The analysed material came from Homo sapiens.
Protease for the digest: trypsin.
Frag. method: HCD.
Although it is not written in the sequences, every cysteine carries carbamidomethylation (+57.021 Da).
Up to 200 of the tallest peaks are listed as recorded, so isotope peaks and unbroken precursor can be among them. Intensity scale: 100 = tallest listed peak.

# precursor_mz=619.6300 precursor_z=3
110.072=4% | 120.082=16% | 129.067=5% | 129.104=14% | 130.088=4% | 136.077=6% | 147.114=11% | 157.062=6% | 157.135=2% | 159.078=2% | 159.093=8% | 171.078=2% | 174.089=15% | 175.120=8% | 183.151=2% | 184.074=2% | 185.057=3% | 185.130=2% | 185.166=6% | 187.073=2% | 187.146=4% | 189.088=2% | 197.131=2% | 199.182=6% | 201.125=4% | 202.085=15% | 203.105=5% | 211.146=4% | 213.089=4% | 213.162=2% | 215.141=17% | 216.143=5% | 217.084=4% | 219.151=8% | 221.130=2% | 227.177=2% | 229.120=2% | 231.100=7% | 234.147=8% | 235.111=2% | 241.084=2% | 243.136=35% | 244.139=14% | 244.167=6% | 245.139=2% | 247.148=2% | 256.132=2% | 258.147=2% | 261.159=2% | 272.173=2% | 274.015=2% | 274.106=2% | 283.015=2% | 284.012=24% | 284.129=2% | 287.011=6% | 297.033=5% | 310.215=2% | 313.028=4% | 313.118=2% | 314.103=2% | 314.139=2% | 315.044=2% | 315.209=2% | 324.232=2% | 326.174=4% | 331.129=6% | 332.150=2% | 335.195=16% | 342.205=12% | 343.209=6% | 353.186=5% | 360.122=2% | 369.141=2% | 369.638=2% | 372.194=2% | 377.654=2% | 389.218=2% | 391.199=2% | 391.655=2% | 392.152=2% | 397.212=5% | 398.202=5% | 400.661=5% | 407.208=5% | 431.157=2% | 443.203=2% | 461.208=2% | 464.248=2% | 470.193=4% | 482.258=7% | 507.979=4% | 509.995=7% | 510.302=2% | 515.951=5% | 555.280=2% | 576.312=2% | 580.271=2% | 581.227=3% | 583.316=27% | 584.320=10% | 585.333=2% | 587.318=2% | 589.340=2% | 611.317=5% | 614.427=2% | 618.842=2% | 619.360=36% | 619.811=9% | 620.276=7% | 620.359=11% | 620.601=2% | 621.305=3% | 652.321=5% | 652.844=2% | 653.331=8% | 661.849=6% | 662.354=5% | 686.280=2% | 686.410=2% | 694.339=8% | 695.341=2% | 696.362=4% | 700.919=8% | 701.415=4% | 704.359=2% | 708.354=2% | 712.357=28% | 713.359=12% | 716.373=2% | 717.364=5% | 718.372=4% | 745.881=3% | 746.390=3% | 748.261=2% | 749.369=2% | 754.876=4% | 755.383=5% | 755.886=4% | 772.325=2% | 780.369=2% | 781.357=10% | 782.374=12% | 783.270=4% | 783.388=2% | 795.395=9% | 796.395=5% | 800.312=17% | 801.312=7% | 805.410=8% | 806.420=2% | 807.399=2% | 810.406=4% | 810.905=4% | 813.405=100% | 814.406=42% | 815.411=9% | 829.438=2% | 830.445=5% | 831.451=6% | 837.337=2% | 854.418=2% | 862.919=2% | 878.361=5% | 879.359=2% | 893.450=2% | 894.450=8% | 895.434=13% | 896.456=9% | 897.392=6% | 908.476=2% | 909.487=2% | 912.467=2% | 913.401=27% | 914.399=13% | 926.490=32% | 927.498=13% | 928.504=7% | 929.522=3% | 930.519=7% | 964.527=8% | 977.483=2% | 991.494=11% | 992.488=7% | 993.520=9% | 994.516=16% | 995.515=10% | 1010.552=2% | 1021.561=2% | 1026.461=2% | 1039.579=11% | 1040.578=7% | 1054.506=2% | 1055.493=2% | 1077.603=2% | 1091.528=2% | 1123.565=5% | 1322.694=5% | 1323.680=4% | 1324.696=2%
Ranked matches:
  NSEGEATELITETFTSK (confidence 90%)
Formula: C78H125N19O33
Theoretical neutral mass: 1855.8687 Da
Source protein: General transcription and DNA repair factor IIH helicase/translocase subunit XPB (ERCC3, P19447)
Position in protein: 201-217
Neutral mass: 1855.868 Da
Residues whose order the peaks leave open: N1-S2, G4-E8
Peak assignments: 120.082 immonium F; 129.104 y1-H2O+; 130.088 y1-NH3+; 147.114 y1+; 159.078 internal EG-CO; 159.093 y3-H2O++; 171.078 internal TS-H2O; 174.089 a2+; 184.074 b2-H2O+; 185.057 b2-NH3+; 187.073 internal EG; 187.146 internal IT-CO; 189.088 internal TS; 197.131 internal IT-H2O; 199.182 internal LI-CO; 202.085 b2+; 203.105 internal TE-CO; 213.089 internal TE-H2O; 215.141 internal IT; 216.143 internal IT M+1; 217.084 internal SE; 227.177 internal LI; 231.100 internal TE; 234.147 y2+; 243.136 internal EL; 244.139 internal EL M+1; 274.106 internal SEG; 313.118 b3-H2O+; 314.103 b3-NH3+; 314.139 internal TET-H2O; 331.129 b3+; 332.150 internal TET; 335.195 y3+; 398.202 y7-H2O++; 407.208 y7++; 464.248 y4-H2O+; 482.258 y4+; 583.316 y5+; 584.320 y5+ M+1; 661.849 y12-H2O++; 662.354 y12-H2O++ M+1; 694.339 y6-H2O+; 695.341 y6-H2O+ M+1; 712.357 y6+; 713.359 y6+ M+1; 754.876 y14-H2O++; 755.383 y14-NH3++; 755.886 y14-NH3++ M+1; 795.395 y7-H2O+; 796.395 y7-H2O+ M+1; 800.312 b8-H2O+; 801.312 b8-H2O+ M+1; 813.405 y7+; 814.406 y7+ M+1; 815.411 y7+ M+2; 862.919 y16-H2O++; 908.476 y8-H2O+; 909.487 y8-H2O+ M+1; 913.401 b9-H2O+; 914.399 b9-H2O+ M+1; 926.490 y8+; 927.498 y8+ M+1; 928.504 y8+ M+2; 1021.561 y9-H2O+; 1039.579 y9+; 1040.578 y9+ M+1; 1322.694 y12-H2O+; 1323.680 y12-NH3+